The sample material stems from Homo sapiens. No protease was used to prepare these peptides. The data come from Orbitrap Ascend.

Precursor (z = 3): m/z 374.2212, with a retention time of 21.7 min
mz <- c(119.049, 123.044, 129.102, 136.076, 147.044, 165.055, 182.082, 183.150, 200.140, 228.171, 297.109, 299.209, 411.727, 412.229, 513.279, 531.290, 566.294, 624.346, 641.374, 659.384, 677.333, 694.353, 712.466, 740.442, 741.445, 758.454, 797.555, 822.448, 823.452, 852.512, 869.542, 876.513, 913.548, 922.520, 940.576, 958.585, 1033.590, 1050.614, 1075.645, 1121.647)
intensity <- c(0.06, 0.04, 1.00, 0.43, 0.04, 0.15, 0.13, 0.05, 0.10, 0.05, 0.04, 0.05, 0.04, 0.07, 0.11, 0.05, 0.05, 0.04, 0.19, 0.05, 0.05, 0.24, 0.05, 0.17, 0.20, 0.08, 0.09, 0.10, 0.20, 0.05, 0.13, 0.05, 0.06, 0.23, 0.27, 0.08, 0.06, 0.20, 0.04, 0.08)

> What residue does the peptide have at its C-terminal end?
That is tyrosine (Y).

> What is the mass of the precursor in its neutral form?
With 1.00728 as the proton mass, (m/z − 1.00728) × 3 = 1119.642 Da.

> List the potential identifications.
AKVKQRIDY [confident, 98%]

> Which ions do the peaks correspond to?
ion	m/z
immonium Y	136.076
y5	694.353
y1	182.082
int QRID	513.279
b2	200.140
y6	822.448
y4	566.294
y5-NH3	677.333
b3	299.209
y6²⁺	411.727
y2	297.109

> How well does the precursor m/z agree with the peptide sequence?
A theoretical m/z of 374.2206 puts the error at +1.5 ppm.

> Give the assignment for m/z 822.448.
That's y6 at m/z 822.448, in other words the last 6 residues (KQRIDY), charge 1+.

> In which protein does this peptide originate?
Unconventional myosin-Ic (MYO1C, O00159), residues 953 to 961.

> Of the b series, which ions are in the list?
b2 and b3.